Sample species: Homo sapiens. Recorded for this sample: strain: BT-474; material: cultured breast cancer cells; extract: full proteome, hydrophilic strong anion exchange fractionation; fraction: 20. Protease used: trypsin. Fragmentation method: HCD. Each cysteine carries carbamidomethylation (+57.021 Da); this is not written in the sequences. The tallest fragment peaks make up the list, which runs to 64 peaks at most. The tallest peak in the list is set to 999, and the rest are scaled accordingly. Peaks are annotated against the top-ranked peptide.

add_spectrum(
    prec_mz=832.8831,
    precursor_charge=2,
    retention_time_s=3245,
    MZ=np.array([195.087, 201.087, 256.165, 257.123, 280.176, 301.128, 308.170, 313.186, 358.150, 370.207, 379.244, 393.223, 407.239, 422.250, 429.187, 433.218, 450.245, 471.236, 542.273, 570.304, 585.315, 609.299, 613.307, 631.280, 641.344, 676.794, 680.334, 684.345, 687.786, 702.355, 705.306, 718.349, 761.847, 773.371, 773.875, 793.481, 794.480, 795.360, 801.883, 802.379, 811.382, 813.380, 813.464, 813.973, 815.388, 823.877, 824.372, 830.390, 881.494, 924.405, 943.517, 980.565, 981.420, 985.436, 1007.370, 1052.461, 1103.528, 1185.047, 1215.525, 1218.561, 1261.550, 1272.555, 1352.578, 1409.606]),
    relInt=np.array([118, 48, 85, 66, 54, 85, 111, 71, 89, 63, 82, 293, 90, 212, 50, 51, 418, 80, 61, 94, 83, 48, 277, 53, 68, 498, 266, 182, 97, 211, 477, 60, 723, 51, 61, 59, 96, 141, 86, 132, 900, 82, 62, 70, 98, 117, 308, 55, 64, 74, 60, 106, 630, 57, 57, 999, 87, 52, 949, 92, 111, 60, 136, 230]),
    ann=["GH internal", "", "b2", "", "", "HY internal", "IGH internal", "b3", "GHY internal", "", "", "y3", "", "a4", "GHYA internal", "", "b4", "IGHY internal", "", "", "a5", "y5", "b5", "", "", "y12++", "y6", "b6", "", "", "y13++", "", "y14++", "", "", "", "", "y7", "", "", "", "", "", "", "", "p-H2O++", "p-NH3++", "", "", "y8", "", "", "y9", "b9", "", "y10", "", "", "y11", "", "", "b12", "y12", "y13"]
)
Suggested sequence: (+43.01)-VIGHYAGEDATDAFR (confidence 0.99)
Theoretical neutral mass: 1663.7590 Da
Precursor mass error: -4.4 ppm
Cleavages seen: 11 of 14
From protein: Acyl-CoA 6-desaturase (FADS2, O95864)
Position in protein: 59-73
Species: Homo sapiens